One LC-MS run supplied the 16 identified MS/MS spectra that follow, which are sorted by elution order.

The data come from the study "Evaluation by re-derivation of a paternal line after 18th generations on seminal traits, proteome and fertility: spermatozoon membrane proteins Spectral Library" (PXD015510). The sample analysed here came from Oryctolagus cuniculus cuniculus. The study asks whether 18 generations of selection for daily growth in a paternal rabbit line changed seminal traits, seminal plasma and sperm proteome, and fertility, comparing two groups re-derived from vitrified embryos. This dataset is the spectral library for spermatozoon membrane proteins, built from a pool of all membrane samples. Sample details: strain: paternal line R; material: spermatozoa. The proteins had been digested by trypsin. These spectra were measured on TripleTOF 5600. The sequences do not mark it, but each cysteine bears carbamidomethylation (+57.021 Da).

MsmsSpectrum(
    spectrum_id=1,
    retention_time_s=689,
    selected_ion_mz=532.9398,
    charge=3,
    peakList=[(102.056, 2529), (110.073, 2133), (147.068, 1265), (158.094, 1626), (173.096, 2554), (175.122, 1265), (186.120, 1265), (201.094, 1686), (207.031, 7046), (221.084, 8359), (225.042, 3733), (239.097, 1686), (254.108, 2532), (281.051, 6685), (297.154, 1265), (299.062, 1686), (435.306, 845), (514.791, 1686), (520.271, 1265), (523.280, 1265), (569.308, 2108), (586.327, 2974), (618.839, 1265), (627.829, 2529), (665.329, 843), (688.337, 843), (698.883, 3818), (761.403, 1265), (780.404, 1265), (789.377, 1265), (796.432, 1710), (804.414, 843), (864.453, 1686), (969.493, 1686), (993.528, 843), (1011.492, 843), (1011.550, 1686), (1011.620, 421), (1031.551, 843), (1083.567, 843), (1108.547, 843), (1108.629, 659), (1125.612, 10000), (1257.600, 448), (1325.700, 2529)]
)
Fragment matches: 175.122 = y_1 +R, 586.327 = y_5, 514.791 = y_9++, 1125.612 = y_10 +P, 627.829 = y_11++ +E, 1325.700 = y_12 +A, 698.883 = y_13++ +A, 1011.492 = b_10, 1108.547 = b_11 +P, 158.094 = y_1-NH3, 569.308 = y_5-NH3, 796.432 = y_7-NH3, 1011.550 = y_9-NH3, 618.839 = y_11-H2O++, 102.056 = a_1, 173.096 = a_2
Proposed peptide: EAAAEPSQARPVQSR
Conf.: 90%
Could also be: none

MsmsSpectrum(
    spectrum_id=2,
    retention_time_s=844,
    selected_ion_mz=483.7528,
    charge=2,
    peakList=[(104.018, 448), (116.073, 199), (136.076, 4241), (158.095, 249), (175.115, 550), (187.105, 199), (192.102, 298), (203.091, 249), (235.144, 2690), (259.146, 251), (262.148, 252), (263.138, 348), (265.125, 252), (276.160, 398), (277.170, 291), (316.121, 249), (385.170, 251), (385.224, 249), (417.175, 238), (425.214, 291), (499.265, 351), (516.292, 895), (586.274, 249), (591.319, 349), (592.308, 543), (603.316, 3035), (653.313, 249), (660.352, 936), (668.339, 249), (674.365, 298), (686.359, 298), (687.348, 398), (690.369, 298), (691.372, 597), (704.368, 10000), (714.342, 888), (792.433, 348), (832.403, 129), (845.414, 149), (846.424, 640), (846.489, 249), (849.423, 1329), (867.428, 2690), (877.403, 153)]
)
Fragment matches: 516.292 = y_4, 603.316 = y_5 +S, 704.368 = y_6 +T, 867.428 = y_7 +Y, 263.138 = b_2 +VY, 158.095 = y_1-NH3, 385.224 = y_3-NH3, 499.265 = y_4-NH3, 686.359 = y_6-H2O, 687.348 = y_6-NH3, 849.423 = y_7-H2O, 425.214 = y_7-H2O++, 235.144 = a_2, 316.121 = SNN internal, 136.076 = immonium Y
Proposed peptide: VYTSNNLR
Conf.: 99%
Could also be: none

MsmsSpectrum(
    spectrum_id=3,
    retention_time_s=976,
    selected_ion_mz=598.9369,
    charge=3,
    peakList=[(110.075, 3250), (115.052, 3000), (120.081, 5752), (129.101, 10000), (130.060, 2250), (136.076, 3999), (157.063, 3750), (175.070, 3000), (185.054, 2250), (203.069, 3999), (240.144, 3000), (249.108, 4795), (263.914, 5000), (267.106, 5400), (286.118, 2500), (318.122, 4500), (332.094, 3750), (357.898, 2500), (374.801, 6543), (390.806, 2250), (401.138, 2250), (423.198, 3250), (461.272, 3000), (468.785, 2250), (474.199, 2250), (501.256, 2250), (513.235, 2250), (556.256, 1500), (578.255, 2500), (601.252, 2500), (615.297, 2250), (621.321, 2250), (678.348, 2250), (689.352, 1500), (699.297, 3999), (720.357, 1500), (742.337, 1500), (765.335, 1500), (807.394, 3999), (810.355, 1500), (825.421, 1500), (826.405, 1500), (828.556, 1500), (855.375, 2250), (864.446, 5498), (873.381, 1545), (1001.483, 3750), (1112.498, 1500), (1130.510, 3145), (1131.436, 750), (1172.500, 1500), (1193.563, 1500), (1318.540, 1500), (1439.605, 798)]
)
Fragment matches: 461.272 = y_4, 720.357 = y_6 +VC, 807.394 = y_7 +S, 1001.483 = y_9 +HG, 1130.510 = y_10 +E, 615.297 = y_11++ +V, 203.069 = b_2 +SD, 129.101 = y_1-H2O, 1112.498 = y_10-H2O, 185.054 = b_2-H2O, 401.138 = b_4-H2O, 175.070 = a_2, 423.198 = VEHG internal, 120.081 = immonium F
Proposed peptide: SDDTFVEHGSVCGEKK
Conf.: 90%
Could also be: none

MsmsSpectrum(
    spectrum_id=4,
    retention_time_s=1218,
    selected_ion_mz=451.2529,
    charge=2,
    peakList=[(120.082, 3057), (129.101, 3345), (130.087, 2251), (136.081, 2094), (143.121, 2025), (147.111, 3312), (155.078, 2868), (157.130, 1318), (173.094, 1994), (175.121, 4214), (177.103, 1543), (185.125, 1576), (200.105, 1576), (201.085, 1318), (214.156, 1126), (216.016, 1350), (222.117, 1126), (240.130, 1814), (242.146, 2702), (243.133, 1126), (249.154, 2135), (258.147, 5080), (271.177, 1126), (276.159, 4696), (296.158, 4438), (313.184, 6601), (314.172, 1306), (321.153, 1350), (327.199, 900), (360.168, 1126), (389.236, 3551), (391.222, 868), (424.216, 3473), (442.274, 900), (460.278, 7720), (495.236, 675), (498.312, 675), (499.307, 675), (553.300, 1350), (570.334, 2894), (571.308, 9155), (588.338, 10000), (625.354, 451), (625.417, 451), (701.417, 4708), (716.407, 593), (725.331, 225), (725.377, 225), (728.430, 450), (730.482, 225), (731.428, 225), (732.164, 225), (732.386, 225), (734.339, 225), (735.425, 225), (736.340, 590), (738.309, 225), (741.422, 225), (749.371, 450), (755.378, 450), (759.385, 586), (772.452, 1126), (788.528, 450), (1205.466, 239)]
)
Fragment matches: 147.111 = y_1 +K, 276.159 = y_2 +E, 389.236 = y_3 +L, 460.278 = y_4 +A, 588.338 = y_5 +Q, 701.417 = y_6 +L, 772.452 = y_7 +A, 201.085 = b_2 +EA, 314.172 = b_3 +L, 129.101 = y_1-H2O, 130.087 = y_1-NH3, 258.147 = y_2-H2O, 442.274 = y_4-H2O, 570.334 = y_5-H2O, 571.308 = y_5-NH3, 296.158 = b_3-H2O, 424.216 = b_4-H2O, 173.094 = a_2, 243.133 = LE internal, 313.184 = ALQ internal
Proposed peptide: EALQALEK
Conf.: 99%
Could also be: none

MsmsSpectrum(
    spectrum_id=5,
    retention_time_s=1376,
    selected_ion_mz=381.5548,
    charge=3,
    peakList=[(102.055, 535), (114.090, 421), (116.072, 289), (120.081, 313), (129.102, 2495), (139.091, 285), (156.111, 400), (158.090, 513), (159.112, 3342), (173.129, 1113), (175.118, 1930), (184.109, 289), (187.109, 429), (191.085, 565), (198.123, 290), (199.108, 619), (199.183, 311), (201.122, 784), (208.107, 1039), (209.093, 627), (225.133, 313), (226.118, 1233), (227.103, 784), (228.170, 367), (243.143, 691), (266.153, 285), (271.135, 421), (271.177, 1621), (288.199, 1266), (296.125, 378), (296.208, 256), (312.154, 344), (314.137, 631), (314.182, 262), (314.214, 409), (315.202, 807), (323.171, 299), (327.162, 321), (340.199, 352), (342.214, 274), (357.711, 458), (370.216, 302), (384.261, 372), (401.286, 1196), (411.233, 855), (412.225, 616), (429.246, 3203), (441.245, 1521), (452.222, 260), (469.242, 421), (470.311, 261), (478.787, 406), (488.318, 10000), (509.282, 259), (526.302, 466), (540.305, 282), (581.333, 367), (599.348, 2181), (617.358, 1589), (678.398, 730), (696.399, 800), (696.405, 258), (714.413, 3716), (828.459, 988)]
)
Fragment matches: 175.118 = y_1 +R, 288.199 = y_2 +L, 401.286 = y_3 +L, 488.318 = y_4 +S, 617.358 = y_5 +E, 714.413 = y_6 +P, 357.711 = y_6++, 828.459 = y_7 +N, 478.787 = y_8++ +K, 187.109 = b_2 +SV, 315.202 = b_3 +K, 429.246 = b_4 +N, 526.302 = b_5 +P, 158.090 = y_1-NH3, 271.177 = y_2-NH3, 384.261 = y_3-NH3, 470.311 = y_4-H2O, 599.348 = y_5-H2O, 696.405 = y_6-H2O, 411.233 = b_4-H2O, 412.225 = b_4-NH3, 159.112 = a_2, 173.129 = SL-CO internal, 199.108 = PE-CO internal, 201.122 = SL internal, 209.093 = PE-H2O internal, 227.103 = PE internal, 228.170 = VK internal, 243.143 = KN internal, 296.125 = PES-H2O internal, 314.137 = PES internal, 340.199 = KNP internal, 342.214 = VKN internal, 469.242 = KNPE internal, 540.305 = PESLL internal, 102.055 = immonium E
Proposed peptide: SVKNPESLLR
Conf.: 99%
Could also be: none

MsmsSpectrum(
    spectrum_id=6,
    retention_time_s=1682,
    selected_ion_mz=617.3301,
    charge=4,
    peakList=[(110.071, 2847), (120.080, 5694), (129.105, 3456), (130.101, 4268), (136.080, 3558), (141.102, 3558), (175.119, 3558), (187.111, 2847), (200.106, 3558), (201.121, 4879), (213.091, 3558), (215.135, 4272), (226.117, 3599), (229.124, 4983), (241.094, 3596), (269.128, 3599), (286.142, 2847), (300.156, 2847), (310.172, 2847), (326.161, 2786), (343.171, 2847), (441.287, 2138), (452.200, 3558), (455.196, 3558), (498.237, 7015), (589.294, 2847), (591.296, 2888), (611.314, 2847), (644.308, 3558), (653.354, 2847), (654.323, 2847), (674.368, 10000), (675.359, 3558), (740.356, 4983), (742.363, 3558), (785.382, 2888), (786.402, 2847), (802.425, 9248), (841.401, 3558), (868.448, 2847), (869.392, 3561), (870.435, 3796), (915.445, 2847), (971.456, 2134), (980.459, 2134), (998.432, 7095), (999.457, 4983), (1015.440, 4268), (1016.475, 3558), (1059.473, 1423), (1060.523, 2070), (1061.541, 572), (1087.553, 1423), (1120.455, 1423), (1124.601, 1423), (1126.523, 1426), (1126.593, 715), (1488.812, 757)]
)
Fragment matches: 175.119 = y_1 +R, 674.368 = y_6, 802.425 = y_7 +Q, 498.237 = b_4, 611.314 = b_5 +L, 740.356 = b_6 +E, 869.392 = b_7 +E, 998.432 = b_8 +E, 1126.523 = b_9 +K, 785.382 = y_7-NH3, 269.128 = b_2-NH3, 654.323 = b_11-H2O++, 841.401 = a_7
Proposed peptide: ERPDLEEEKQALILQGAENKR
Conf.: 90%
Could also be: none

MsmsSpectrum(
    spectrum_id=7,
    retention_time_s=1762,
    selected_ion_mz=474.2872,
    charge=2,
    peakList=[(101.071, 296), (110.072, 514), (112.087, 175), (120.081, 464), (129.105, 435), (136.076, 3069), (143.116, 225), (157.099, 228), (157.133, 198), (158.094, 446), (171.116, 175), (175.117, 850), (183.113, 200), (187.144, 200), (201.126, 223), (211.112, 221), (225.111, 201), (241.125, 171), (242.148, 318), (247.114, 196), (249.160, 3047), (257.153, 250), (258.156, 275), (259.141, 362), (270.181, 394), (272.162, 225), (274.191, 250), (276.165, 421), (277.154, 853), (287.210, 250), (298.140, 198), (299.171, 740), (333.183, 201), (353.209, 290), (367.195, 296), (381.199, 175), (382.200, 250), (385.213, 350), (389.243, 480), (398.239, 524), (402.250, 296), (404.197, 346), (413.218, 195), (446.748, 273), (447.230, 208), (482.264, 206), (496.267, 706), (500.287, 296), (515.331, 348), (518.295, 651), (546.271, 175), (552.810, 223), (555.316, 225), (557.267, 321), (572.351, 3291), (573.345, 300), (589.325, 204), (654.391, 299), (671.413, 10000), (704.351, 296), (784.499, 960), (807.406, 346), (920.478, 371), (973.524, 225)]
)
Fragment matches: 175.117 = y_1 +R, 274.191 = y_2 +V, 402.250 = y_3 +Q, 515.331 = y_4 +L, 572.351 = y_5 +G, 671.413 = y_6 +V, 784.499 = y_7 +I, 277.154 = b_2 +YI, 158.094 = y_1-NH3, 385.213 = y_3-NH3, 555.316 = y_5-NH3, 654.391 = y_6-NH3, 259.141 = b_2-H2O, 249.160 = a_2, 242.148 = LQ internal, 270.181 = IVG internal, 299.171 = GLQ internal, 398.239 = VGLQ internal, 101.071 = immonium Q, 112.087 = immonium R-NH3, 136.076 = immonium Y
Proposed peptide: YIVGLQVR
Conf.: 99%
Could also be: none

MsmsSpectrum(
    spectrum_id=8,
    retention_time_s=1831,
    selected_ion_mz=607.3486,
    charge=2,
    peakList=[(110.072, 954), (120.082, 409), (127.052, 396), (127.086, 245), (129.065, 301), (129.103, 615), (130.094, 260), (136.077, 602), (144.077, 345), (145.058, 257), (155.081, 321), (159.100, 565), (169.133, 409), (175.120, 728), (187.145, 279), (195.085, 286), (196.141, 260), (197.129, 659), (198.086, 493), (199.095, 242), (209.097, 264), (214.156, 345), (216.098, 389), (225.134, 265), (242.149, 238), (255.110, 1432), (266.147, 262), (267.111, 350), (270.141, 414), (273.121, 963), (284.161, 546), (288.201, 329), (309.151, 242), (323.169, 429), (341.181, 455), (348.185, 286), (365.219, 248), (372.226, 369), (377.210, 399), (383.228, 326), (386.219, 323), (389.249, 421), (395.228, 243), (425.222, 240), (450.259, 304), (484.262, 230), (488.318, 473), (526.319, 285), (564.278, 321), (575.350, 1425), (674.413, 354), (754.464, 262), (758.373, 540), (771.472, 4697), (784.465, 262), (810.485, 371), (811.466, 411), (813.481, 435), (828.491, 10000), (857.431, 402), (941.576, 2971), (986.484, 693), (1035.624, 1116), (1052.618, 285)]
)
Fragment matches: 175.120 = y_1 +R, 288.201 = y_2 +I, 389.249 = y_3 +T, 488.318 = y_4 +V, 575.350 = y_5 +S, 674.413 = y_6 +V, 771.472 = y_7 +P, 828.491 = y_8 +G, 941.576 = y_9 +L, 145.058 = b_2 +GS, 273.121 = b_3 +Q, 372.226 = y_3-NH3, 810.485 = y_8-H2O, 811.466 = y_8-NH3, 1052.618 = y_10-NH3, 526.319 = y_10-H2O++, 127.052 = b_2-H2O, 255.110 = b_3-H2O, 425.222 = b_5-H2O, 127.086 = GP-CO internal, 155.081 = GP internal, 169.133 = PV-CO internal, 197.129 = PV internal, 198.086 = SQ-H2O internal, 214.156 = QL-CO internal, 216.098 = SQ internal, 242.149 = QL internal, 284.161 = PVS internal, 341.181 = GPVS internal, 383.228 = PVSV internal
Proposed peptide: GSQLGPVSVTIR
Conf.: 99%
Could also be: none

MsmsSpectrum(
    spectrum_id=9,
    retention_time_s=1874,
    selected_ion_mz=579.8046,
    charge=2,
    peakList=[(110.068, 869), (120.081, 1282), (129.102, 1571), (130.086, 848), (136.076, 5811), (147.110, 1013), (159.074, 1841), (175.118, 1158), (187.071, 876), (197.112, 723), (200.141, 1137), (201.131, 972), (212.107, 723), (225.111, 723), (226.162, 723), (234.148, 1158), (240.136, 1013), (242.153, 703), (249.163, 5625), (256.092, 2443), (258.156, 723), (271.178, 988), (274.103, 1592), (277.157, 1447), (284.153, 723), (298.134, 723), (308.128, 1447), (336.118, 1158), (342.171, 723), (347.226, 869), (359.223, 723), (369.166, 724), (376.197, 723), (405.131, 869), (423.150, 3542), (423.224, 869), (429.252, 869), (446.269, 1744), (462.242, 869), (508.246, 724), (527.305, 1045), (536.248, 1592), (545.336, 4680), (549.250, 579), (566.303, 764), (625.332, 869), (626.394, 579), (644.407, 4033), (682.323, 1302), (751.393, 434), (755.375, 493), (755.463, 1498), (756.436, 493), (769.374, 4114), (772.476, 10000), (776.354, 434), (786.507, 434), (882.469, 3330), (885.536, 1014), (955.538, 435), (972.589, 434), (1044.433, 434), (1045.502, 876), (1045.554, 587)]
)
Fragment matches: 147.110 = y_1 +K, 234.148 = y_2 +S, 347.226 = y_3 +I, 769.374 = y_7, 882.469 = y_8 +I, 1045.502 = y_9 +Y, 277.157 = b_2 +IY, 129.102 = y_1-H2O, 130.086 = y_1-NH3, 249.163 = a_2, 336.118 = GYD internal, 423.150 = SGYD internal, 136.076 = immonium Y
Proposed peptide: IYISGYDISK
Conf.: 99%
Could also be: none

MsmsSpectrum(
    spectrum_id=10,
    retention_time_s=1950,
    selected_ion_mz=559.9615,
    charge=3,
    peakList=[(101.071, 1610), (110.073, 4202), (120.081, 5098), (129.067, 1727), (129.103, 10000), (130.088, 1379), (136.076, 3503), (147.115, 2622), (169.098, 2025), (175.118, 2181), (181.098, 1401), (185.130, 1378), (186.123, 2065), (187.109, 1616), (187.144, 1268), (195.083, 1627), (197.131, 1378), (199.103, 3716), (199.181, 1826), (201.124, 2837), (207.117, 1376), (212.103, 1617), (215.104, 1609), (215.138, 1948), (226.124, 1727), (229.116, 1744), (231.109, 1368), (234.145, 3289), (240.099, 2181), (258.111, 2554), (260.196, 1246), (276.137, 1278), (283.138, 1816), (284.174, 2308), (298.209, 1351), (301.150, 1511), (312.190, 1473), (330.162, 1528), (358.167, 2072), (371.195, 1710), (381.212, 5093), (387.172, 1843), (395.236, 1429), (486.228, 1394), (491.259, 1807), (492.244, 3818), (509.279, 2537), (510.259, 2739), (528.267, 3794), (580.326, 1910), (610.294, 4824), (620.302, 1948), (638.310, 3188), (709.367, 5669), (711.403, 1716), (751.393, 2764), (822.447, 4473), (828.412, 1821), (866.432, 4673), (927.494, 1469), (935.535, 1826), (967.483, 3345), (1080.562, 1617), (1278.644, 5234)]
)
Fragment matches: 147.115 = y_1 +K, 234.145 = y_2 +S, 381.212 = y_3 +F, 509.279 = y_4 +Q, 638.310 = y_5 +E, 751.393 = y_6 +L, 866.432 = y_7 +D, 967.483 = y_8 +T, 1080.562 = y_9 +L, 1278.644 = y_11 +PT, 215.104 = b_2 +VD, 711.403 = b_7, 927.494 = b_9 +TD, 129.103 = y_1-H2O, 130.088 = y_1-NH3, 491.259 = y_4-H2O, 492.244 = y_4-NH3, 620.302 = y_5-H2O, 187.109 = a_2, 301.150 = DGK internal, 371.195 = LEQ internal, 528.267 = PTLTD internal, 101.071 = immonium Q, 120.081 = immonium F
Proposed peptide: VDGKPTLTDLEQFSK
Conf.: 99%
Could also be: none
Further peaks fit a co-eluting peptide: ALILVGGYGTR (2+, m/z 560.33): 175.118 = y_1, 185.130 = b_2, 610.294 = y_6, 709.367 = y_7, 822.447 = y_8, 935.535 = y_9

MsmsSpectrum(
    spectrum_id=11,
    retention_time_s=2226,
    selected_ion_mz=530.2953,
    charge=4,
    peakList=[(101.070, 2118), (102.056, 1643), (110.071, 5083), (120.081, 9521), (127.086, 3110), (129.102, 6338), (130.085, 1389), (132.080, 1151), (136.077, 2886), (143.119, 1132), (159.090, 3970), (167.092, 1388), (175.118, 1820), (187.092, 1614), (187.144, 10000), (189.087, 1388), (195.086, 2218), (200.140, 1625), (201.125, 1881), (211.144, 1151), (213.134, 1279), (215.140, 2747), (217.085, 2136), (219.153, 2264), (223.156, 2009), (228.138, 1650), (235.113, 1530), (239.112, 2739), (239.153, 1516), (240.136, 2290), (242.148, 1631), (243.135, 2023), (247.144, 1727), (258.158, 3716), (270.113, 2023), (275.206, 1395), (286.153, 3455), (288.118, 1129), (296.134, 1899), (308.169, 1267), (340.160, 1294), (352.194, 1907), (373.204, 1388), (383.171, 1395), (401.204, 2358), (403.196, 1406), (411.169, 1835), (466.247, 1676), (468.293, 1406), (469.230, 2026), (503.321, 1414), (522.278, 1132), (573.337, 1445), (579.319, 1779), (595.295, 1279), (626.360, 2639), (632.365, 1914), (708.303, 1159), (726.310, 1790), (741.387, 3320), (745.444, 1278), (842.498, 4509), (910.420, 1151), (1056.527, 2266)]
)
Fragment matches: 275.206 = y_2 +KK, 503.321 = y_4 +EV, 632.365 = y_5 +E, 745.444 = y_6 +I, 842.498 = y_7 +P, 215.140 = b_2 +TI, 373.204 = b_4 +AS, 129.102 = y_1-H2O, 130.085 = y_1-NH3, 308.169 = y_5-NH3++, 187.144 = a_2, 288.118 = ASE internal, 401.204 = IASE internal, 469.230 = EPIE internal, 101.070 = immonium Q, 102.056 = immonium E, 136.077 = immonium Y
Proposed peptide: TIASEIIQKYEPIEEVKK
Conf.: 90%
Could also be: none

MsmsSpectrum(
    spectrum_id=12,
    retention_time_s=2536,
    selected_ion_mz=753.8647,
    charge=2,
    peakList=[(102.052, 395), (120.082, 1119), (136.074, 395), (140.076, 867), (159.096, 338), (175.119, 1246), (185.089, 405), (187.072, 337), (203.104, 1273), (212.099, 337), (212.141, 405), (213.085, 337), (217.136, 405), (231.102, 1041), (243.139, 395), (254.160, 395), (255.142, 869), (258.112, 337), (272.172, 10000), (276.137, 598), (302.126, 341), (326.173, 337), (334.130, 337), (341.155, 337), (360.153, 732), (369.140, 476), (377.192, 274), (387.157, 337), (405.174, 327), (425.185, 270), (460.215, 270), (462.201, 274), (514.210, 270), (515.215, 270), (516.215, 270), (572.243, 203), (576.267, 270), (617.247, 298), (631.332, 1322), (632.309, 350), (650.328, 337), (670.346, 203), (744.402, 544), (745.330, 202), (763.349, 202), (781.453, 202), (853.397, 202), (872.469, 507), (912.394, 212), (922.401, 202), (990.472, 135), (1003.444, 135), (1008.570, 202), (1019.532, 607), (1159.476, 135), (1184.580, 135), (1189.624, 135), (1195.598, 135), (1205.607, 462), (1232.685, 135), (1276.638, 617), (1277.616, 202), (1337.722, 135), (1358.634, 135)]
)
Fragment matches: 175.119 = y_1 +R, 272.172 = y_2 +P, 631.332 = y_5 +PFD, 744.402 = y_6 +L, 872.469 = y_7 +Q, 1019.532 = y_8 +F, 1205.607 = y_10 +GE, 1276.638 = y_11 +A, 254.160 = y_2-H2O, 255.142 = y_2-NH3, 213.085 = b_2-H2O, 617.247 = b_6-H2O, 745.330 = b_7-H2O, 203.104 = a_2, 187.072 = GE internal, 258.112 = EAG internal, 276.137 = FQ internal, 360.153 = PFD internal, 462.201 = GEFQ internal, 120.082 = immonium F
Proposed peptide: TEAGEFQLPFDPR
Conf.: 99%
Could also be: none

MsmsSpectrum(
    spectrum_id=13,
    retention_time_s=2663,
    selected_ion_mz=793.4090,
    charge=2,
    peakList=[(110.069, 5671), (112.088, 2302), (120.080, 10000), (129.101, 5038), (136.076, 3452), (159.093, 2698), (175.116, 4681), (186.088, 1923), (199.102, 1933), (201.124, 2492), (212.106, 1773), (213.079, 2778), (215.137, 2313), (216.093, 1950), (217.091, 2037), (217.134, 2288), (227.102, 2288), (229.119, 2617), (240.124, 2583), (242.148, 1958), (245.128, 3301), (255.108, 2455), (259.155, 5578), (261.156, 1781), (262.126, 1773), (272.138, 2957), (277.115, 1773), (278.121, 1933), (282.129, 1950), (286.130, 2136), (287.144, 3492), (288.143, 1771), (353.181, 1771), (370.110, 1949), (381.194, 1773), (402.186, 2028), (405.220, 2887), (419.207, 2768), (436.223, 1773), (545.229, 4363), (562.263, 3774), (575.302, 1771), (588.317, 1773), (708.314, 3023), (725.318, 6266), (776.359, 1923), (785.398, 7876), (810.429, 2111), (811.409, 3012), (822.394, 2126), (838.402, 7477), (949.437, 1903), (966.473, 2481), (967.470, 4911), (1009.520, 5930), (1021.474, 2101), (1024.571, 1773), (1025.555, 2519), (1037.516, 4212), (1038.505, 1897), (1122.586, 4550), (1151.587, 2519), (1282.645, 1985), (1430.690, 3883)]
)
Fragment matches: 175.116 = y_1 +R, 436.223 = y_3 +FN, 1024.571 = y_8, 1282.645 = y_10 +EE, 562.263 = b_4, 725.318 = b_5 +Y, 838.402 = b_6 +L, 966.473 = b_7 +Q, 1037.516 = b_8 +A, 272.138 = y_2-NH3, 419.207 = y_3-NH3, 545.229 = b_4-NH3, 949.437 = b_7-NH3, 405.220 = a_3, 112.088 = immonium R-NH3, 120.080 = immonium F, 136.076 = immonium Y
Proposed peptide: RFEEYLQAIFNR
Conf.: 99%
Could also be: none

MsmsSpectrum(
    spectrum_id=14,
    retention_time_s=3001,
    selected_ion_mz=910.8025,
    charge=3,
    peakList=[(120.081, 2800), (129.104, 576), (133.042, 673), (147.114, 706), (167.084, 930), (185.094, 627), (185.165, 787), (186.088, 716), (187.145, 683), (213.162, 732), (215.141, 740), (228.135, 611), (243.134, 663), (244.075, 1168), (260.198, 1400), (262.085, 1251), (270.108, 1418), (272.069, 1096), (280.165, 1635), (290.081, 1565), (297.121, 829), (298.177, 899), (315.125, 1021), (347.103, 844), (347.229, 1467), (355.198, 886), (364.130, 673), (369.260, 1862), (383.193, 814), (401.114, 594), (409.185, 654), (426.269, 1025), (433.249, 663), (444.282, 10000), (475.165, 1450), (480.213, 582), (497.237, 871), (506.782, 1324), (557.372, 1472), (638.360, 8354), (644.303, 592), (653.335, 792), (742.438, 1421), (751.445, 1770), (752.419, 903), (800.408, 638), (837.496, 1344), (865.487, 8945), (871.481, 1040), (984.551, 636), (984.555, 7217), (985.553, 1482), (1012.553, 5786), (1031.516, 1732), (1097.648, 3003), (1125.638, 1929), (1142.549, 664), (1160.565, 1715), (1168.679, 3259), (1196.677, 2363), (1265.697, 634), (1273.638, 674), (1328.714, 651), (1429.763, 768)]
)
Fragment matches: 147.114 = y_1 +K, 260.198 = y_2 +L, 347.229 = y_3 +S, 444.282 = y_4 +P, 557.372 = y_5 +L, 742.438 = y_7 +GQ, 871.481 = y_8 +E, 1031.516 = y_9 +C, 1160.565 = y_10 +E, 1273.638 = y_11 +L, 213.162 = b_2 +LV, 369.260 = b_3 +R, 638.360 = b_6 +PGD, 751.445 = b_7 +I, 865.487 = b_8 +N, 433.249 = b_8++, 1012.553 = b_9 +F, 506.782 = b_9++, 1125.638 = b_10 +L, 1196.677 = b_11 +A, 129.104 = y_1-H2O, 426.269 = y_4-H2O, 1142.549 = y_10-H2O, 185.165 = a_2, 837.496 = a_8, 984.555 = a_9, 1097.648 = a_10, 1168.679 = a_11, 186.088 = GQ internal, 228.135 = IN internal, 243.134 = LE internal, 244.075 = CT-H2O internal, 262.085 = CT internal, 270.108 = PGD internal, 272.069 = EC-H2O internal, 280.165 = LPS-H2O internal, 290.081 = EC internal, 298.177 = LPS internal, 347.103 = CEG internal, 383.193 = PGDI internal, 497.237 = PGDIN internal, 644.303 = PGDINF internal, 120.081 = immonium F, 133.042 = immonium C(cam), 985.553 = a_9 13C
Proposed peptide: LVRPGDINFLACTLECEGQLPSLK
Conf.: 99%
Could also be: none

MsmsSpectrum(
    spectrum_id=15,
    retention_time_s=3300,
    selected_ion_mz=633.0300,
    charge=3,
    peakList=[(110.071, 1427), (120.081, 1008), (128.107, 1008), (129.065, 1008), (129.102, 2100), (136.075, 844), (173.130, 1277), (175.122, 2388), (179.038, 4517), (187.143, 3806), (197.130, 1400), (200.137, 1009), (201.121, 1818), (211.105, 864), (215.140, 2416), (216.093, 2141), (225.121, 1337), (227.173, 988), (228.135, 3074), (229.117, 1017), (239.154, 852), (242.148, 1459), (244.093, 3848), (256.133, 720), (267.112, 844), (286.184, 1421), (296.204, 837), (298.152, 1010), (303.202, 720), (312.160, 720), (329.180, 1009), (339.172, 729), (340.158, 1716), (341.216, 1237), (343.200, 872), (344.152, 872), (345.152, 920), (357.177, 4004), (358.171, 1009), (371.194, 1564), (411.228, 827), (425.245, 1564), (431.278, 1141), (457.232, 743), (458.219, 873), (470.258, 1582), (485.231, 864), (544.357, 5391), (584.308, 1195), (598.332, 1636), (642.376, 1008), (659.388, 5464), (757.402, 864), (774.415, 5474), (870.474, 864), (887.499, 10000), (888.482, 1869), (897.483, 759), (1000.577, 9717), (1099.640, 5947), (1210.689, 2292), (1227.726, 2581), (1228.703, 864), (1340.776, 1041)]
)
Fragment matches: 175.122 = y_1 +R, 431.278 = y_3 +QK, 544.357 = y_4 +L, 659.388 = y_5 +D, 774.415 = y_6 +D, 887.499 = y_7 +L, 1000.577 = y_8 +I, 1099.640 = y_9 +V, 1227.726 = y_10 +Q, 1340.776 = y_11 +L, 201.121 = b_2 +VT, 286.184 = y_2-NH3, 757.402 = y_6-NH3, 870.474 = y_7-NH3, 1210.689 = y_10-NH3, 411.228 = b_4-NH3, 173.130 = a_2, 187.143 = TL-CO internal, 197.130 = TL-H2O internal, 215.140 = TL internal, 228.135 = LN internal, 229.117 = LD internal, 244.093 = NE internal, 357.177 = LNE internal, 371.194 = ELQ internal, 457.232 = ILDD internal
Proposed peptide: VTLNELQVILDDLQKR
Conf.: 99%
Could also be: none

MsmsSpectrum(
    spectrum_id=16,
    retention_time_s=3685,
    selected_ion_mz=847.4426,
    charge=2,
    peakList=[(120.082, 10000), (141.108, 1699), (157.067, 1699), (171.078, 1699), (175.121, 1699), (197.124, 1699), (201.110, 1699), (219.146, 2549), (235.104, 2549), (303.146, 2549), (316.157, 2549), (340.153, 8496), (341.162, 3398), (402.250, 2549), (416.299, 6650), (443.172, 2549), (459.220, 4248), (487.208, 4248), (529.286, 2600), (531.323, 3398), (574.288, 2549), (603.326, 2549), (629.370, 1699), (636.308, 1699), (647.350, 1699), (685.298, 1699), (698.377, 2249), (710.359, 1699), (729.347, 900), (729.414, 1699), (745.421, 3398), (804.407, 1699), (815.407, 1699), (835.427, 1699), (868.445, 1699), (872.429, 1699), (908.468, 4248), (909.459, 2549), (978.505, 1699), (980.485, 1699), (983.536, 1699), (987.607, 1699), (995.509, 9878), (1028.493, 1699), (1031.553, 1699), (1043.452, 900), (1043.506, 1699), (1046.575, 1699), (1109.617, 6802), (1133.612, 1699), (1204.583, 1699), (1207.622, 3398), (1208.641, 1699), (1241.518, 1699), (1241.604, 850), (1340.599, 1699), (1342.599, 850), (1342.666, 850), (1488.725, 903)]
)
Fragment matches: 416.299 = y_3 +LRK, 531.323 = y_4 +D, 745.421 = y_6 +VD, 908.468 = y_7 +Y, 995.509 = y_8 +S, 340.153 = b_3 +[Gln->pyro-Glu]-QID, 978.505 = y_8-NH3, 120.082 = immonium F
Proposed peptide: [Gln->pyro-Glu]-QIDFVLSYVDDLRK
Conf.: 90%
Could also be: none